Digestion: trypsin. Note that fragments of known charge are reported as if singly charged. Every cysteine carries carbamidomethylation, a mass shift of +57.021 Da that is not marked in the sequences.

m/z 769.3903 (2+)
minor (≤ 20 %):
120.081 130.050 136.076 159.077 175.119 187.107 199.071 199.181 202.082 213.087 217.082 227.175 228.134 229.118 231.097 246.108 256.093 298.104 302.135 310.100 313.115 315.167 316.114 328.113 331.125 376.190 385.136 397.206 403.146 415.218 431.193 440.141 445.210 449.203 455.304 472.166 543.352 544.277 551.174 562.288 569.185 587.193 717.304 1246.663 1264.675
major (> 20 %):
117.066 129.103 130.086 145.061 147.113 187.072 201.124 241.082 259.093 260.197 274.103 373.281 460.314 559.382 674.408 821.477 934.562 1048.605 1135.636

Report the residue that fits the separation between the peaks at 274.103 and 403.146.
The two peaks differ by 129.043; this matches glutamate (E), residue mass 129.043.

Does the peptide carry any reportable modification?
No, none to report.

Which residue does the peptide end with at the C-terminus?
K = lysine.

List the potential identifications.
SGEESNLFDVSLLK
Probability correct: 0.99
Competing matches: -

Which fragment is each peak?
117.066: a2, 120.081: immonium F, 129.103: y1-H2O, 130.086: y1-NH3, 145.061: b2, 147.113: y1, 159.077: internal-GE-CO, 187.072: internal-GE, 187.107: internal-VS, 199.071: internal-ES-H2O, 199.181: internal-LL-CO, 201.124: internal-SL, 202.082: internal-SN, 217.082: internal-ES, 227.175: internal-LL, 228.134: internal-NL, 231.097: internal-EE-CO, 241.082: internal-EE-H2O, 246.108: a3, 256.093: b3-H2O, 259.093: internal-EE, 260.197: y2, 274.103: b3, 298.104: internal-GEE-H2O, 302.135: internal-DVS, 313.115: internal-ESN-H2O, 315.167: internal-SNL, 316.114: internal-GEE, 331.125: internal-ESN, 373.281: y3, 376.190: internal-LFD, 385.136: b4-H2O, 403.146: b4, 415.218: internal-DVSL, 449.203: internal-FDVS, 460.314: y4, 472.166: b5-H2O, 559.382: y5, 587.193: b6-NH3, 674.408: y6, 717.304: b7, 821.477: y7, 934.562: y8, 1048.605: y9, 1135.636: y10, 1246.663: y11-H2O, 1264.675: y11

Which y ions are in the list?
y1, y2, y3, y4, y5, y6, y7, y8, y9, y10 and y11.